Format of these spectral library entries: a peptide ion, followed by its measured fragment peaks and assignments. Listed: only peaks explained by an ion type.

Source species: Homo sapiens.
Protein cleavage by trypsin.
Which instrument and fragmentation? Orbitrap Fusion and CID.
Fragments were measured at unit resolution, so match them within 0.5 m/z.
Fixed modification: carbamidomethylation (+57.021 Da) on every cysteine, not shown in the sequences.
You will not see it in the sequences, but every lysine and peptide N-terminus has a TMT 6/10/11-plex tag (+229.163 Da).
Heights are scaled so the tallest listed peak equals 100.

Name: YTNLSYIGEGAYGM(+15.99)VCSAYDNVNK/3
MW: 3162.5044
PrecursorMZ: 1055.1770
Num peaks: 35
490.3 32 y2+
491.4 9 y2+ M+1
699.6 15 y10++ or b11++
703.4 19 y4+
704.4 9 y4+ M+1
721.3 12 b4+
772.4 8 b12-H2O++
781.3 13 b12++
808.3 16 b5+
810.1 30 b13++
818.3 56 y5+
883.4 36 y13++ or b14++
919.0 8 y14++
947.2 14 y15++
971.2 27 b6+
972.3 16 b6+ M+1
981.3 41 y6+
982.3 24 y6+ M+1
1011.7 12 y16++
1012.9 14 b16++
1040.4 60 y17++
1084.2 70 b7+
1085.3 42 b7+ M+1
1139.3 25 y8+
1140.4 21 y8+ M+1
1222.2 12 y20++ or b20-H2O++
1270.4 28 b9+
1271.4 26 b9+ M+1
1278.6 9 y21++
1299.5 30 y9+
1300.5 25 y9+ M+1
1337.9 100 b22++
1398.6 40 y10+ or b11+
1561.8 26 b12+
1562.8 27 b12+ M+1
Conf.: secure, 99%